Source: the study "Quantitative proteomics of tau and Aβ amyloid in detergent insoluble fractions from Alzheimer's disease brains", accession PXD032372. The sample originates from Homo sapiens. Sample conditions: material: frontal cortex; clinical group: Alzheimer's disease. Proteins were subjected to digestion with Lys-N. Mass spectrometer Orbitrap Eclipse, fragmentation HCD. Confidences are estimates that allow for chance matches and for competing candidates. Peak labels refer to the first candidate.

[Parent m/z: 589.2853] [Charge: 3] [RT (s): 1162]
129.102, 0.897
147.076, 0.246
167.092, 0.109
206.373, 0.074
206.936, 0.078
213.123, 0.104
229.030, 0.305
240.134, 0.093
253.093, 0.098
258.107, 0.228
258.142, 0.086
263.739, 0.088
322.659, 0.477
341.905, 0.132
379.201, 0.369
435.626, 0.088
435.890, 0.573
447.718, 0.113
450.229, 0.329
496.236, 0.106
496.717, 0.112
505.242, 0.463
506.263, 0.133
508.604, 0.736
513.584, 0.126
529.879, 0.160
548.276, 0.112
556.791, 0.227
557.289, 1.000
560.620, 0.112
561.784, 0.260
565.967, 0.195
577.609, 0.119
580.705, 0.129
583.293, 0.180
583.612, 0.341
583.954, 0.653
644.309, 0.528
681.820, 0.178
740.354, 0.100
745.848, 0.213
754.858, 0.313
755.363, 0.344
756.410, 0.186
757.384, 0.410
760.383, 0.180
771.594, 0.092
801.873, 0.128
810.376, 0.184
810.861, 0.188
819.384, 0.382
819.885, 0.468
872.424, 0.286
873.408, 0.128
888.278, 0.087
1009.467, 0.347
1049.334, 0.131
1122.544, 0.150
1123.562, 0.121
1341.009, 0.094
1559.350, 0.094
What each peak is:
644.309 → y5
322.659 → y5(2+)
819.885 → y13(2+)+i
505.242 → b8(2+)
757.384 → b6
819.384 → y13(2+)
379.201 → y6(2+)
1009.467 → b8
755.363 → y12(2+)+i
583.612 → parent-17(3+)
450.229 → y4
754.858 → y12(2+)
872.424 → y7
561.784 → b9(2+)
258.107 → internal EQ
745.848 → y12-18(2+)
810.861 → y13-17(2+)
810.376 → y13-18(2+)
583.293 → parent-18(3+)
681.820 → y11-17(2+)
1122.544 → b9
447.718 → b7(2+)
496.717 → b8-17(2+)
496.236 → b8-18(2+)
740.354 → b6-17
253.093 → internal HD
240.134 → b2-18
258.142 → b2
Ranking:
1) KEEQELHDIH(cam)STRS (0.90)
Mods: carbamidomethylation on H10 | Mass error: -2.8 ppm | Intensity explained: 49% | Backbone bonds with an ion: 7 of 13 | Source protein: Neuronal membrane glycoprotein M6-a (GPM6A, P51674) | Neutral mass: 1764.834 Da | Stretches of unproven order: E3-L6, S11-S14